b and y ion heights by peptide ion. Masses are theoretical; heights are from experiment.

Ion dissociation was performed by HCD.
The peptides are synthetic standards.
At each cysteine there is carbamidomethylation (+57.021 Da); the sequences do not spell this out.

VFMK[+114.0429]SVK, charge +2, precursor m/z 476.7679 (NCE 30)
147.113[8.0] (y1)
246.181[2.0] (y2)
247.144[24.0] (b2)
333.213[11.0] (y3)
353.699[3.0] (y5++)
427.234[13.0] (y6++)
575.351[24.0] (y4)
706.392[100.0] (y5)
853.460[54.0] (y6)

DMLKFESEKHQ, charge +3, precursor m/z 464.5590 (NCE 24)
147.076[21.3] (y1)
206.619[2.1] (y3++)
247.075[14.9] (b2)
284.135[3.2] (y2)
314.656[11.7] (y5++)
360.159[3.2] (b3)
379.177[2.1] (y6++)
412.230[3.2] (y3)
452.712[8.5] (y7++)
516.759[23.4] (y8++)
541.273[3.2] (y4)
573.301[100.0] (y9++)
623.300[14.9] (b10++)
628.305[5.3] (y5)
638.821[4.3] (y10++)
757.348[2.1] (y6)
764.365[4.3] (b6)
904.416[4.3] (y7)

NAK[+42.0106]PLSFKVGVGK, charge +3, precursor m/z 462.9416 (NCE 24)
147.113[2.0] (y1)
186.087[9.0] (b2)
204.134[4.0] (y2)
356.193[15.0] (b3)
360.224[3.0] (y4)
411.248[3.0] (y8++)
459.293[5.0] (y5)
467.790[4.0] (y9++)
516.316[100.0] (y10++)
587.388[2.0] (y6)
601.369[63.0] (y11++)
636.887[11.0] (y12++)
734.456[3.0] (y7)
821.488[10.0] (y8)
934.572[2.0] (y9)
1031.625[8.0] (y10)

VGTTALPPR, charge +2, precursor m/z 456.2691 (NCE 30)
157.097[13.0] (b2)
175.119[11.0] (y1)
241.658[2.0] (y4++)
258.145[6.0] (b3)
272.172[5.0] (y2)
369.224[100.0] (y3)
430.230[3.0] (b5)
482.309[49.0] (y4)
553.346[52.0] (y5)
654.393[34.0] (y6)
755.441[10.0] (y7)
812.462[29.0] (y8)

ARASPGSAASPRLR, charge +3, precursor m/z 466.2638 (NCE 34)
175.119[56.0] (y1)
228.146[23.0] (b2)
242.137[2.0] (b5++)
270.648[9.0] (b6++)
271.182[25.0] (y4++)
288.203[9.0] (y2)
299.183[5.0] (b3)
314.164[25.0] (b7++)
314.698[13.0] (y5++)
349.683[27.0] (b8++)
350.217[12.0] (y6++)
385.201[9.0] (b9++)
385.735[8.0] (y7++)
386.215[24.0] (b4)
428.717[6.0] (b10++)
429.251[8.0] (y8++)
457.762[15.0] (y9++)
506.288[100.0] (y10++)
540.289[29.0] (b6)
541.357[12.0] (y4)
549.804[45.0] (y11++)
555.294[30.0] (b12++)
585.323[82.0] (y12++)
611.836[8.0] (b13++)
627.321[34.0] (b7)
628.389[5.0] (y5)
698.358[31.0] (b8)
769.395[9.0] (b9)
770.463[3.0] (y7)
856.427[5.0] (b10)
914.517[1.0] (y9)

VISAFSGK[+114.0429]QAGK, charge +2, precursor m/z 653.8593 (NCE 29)
147.113[3.0] (y1)
204.134[8.0] (y2)
213.160[33.0] (b2)
275.171[7.0] (y3)
300.192[11.0] (b3)
371.229[4.0] (b4)
395.214[3.0] (y7++)
403.230[8.0] (y4)
468.749[17.0] (y8++)
504.267[4.0] (y9++)
518.297[2.0] (b5)
547.783[29.0] (y10++)
604.325[9.0] (y11++)
645.368[6.0] (y5)
702.389[24.0] (y6)
789.421[54.0] (y7)
936.490[42.0] (y8)
1007.527[21.0] (y9)
1094.559[100.0] (y10)
1103.584[2.0] (b10)
1207.643[2.0] (y11)

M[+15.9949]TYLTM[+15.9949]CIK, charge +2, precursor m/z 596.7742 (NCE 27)
147.113[18.0] (y1)
249.090[80.0] (b2)
260.197[4.0] (y2)
334.659[3.0] (y5++)
391.201[4.0] (y6++)
412.154[34.0] (b3)
420.228[13.0] (y3)
472.733[7.0] (y7++)
525.238[8.0] (b4)
567.263[20.0] (y4)
626.285[2.0] (b5)
668.311[95.0] (y5)
781.395[88.0] (y6)
944.458[100.0] (y7)
1045.506[21.0] (y8)

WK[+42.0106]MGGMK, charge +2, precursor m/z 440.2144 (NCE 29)
147.113[25.0] (y1)
278.153[6.0] (y2)
335.175[8.0] (y3)
357.192[23.0] (b2)
392.196[40.0] (y4)
488.233[2.0] (b3)
523.237[96.0] (y5)
602.276[6.0] (b5)
693.342[100.0] (y6)
733.316[4.0] (b6)

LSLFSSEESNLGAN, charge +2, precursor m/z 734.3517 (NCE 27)
133.061[100.0] (y1)
201.123[8.0] (b2)
204.098[27.0] (y2)
261.119[26.0] (y3)
314.207[9.0] (b3)
374.203[12.0] (y4)
461.276[9.0] (b4)
488.246[4.0] (y5)
548.308[5.0] (b5)
575.278[8.0] (y6)
635.340[2.0] (b6)
704.321[5.0] (y7)
764.383[3.0] (b7)
833.364[3.0] (y8)
893.425[6.0] (b8)
920.396[3.0] (y9)
980.457[2.0] (b9)
1007.428[6.0] (y10)
1094.500[18.0] (b10)
1154.496[3.0] (y11)
1207.584[14.0] (b11)
1264.606[6.0] (b12)
1335.643[5.0] (b13)

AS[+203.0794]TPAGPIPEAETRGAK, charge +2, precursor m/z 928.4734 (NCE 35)
479.751[20.0] (y9++)
532.320[12.0] (y5)
584.820[2.0] (y11++)
613.330[13.0] (y12++)
648.849[2.0] (y13++)
661.363[2.0] (y6)
697.375[48.0] (y14++)
732.400[10.0] (y7)
747.899[9.0] (y15++)
958.495[100.0] (y9)
1071.579[6.0] (y10)
1168.632[27.0] (y11)
1225.654[31.0] (y12)
1296.691[11.0] (y13)
1393.743[15.0] (y14)

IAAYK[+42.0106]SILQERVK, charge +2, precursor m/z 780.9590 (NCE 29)
147.113[18.0] (y1)
185.128[27.0] (b2)
246.181[5.0] (y2)
256.166[34.0] (b3)
402.282[15.0] (y3)
419.229[6.0] (b4)
531.325[16.0] (y4)
571.848[16.0] (y9++)
580.322[2.0] (b10++)
589.334[11.0] (b5)
653.380[51.0] (y10++)
658.372[13.0] (b11++)
659.383[31.0] (y5)
676.366[5.0] (b6)
688.898[82.0] (y11++)
724.417[45.0] (y12++)
772.468[53.0] (y6)
789.451[6.0] (b7)
885.552[24.0] (y7)
902.535[2.0] (b8)
972.584[100.0] (y8)
1142.689[43.0] (y9)
1159.636[2.0] (b10)
1305.753[21.0] (y10)
1315.737[2.0] (b11)
1376.790[16.0] (y11)

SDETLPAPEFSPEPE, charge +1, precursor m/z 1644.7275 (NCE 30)
203.066[4.0] (b2)
245.113[99.0] (y2)
332.109[6.0] (b3)
433.157[14.0] (b4)
471.209[56.0] (y4)
546.241[14.0] (b5)
558.241[36.0] (y5)
643.293[5.0] (b6)
705.309[7.0] (y6)
714.330[8.0] (b7)
931.404[100.0] (y8)
1002.441[7.0] (y9)
1087.494[3.0] (b10)
1099.494[72.0] (y10)
1174.526[5.0] (b11)
1212.578[7.0] (y11)
1400.622[2.0] (b13)